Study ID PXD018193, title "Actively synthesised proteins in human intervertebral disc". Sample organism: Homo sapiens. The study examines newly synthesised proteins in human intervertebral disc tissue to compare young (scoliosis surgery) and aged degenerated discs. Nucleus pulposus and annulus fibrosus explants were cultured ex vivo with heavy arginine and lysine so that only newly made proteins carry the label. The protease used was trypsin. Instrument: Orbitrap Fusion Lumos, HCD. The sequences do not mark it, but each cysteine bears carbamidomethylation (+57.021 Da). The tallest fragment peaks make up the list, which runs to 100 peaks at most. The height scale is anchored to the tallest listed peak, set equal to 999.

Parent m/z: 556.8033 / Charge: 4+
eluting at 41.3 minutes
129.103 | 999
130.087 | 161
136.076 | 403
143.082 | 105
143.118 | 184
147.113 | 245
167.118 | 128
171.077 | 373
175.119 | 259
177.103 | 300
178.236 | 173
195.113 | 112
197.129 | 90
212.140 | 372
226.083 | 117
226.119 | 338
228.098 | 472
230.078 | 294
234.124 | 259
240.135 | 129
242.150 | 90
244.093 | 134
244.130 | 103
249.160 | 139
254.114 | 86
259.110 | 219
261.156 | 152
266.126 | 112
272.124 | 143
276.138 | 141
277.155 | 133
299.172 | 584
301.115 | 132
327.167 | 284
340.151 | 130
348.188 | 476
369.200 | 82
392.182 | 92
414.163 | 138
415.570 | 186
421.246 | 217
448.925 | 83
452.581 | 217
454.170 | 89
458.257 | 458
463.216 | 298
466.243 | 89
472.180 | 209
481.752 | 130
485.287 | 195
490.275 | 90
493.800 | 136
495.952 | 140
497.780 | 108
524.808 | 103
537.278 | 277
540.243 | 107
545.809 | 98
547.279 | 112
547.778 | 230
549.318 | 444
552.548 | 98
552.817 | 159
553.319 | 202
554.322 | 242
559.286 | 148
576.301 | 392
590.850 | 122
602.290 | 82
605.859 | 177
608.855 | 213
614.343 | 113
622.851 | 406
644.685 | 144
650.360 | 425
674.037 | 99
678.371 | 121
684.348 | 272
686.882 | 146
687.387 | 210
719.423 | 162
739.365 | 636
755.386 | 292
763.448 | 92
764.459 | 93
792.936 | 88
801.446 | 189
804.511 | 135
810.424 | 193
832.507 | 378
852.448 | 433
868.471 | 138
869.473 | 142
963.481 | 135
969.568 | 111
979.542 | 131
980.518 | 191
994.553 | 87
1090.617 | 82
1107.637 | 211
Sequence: KM(+15.99)PPRVPTAIHQLYLDSNK (0.99)
Chemical formula: C99H162N28O28S | Precursor mass error: +0.3 ppm | Explained intensity: 43% | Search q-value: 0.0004 | Neutral mass: 2223.184 Da | Residues the ladder does not order: K1-M2, P3-A9
Explained peaks: 129.10 y1-H2O, 739.37 y6, 348.19 y3, 458.26 b12+++, 852.45 y7, 650.36 y17+++, 622.85 b11++, 136.08 imm(Y), 576.30 y5, 212.14 b2-CH4SO, 463.22 y4, 147.11 y1, 554.32 b10++, 259.11 b2-NH3, 1107.64 b10, 687.39 b12++ 13C, 415.57 b11+++, 130.09 y1-NH3, 261.16 y2, 559.29 y9++, 686.88 b12++, 869.47 y15-NH3++, 276.14 b2, 495.95 b13+++, 963.48 y8-NH3, 481.75 y8-H2O++, 678.37 b12-NH3++, 614.34 b11-NH3++, 497.78 b9++, 244.13 y2-NH3, 545.81 b10-NH3++, 552.55 p-NH3++++, 392.18 int(YLD), 994.55 b9, 1090.62 b10-NH3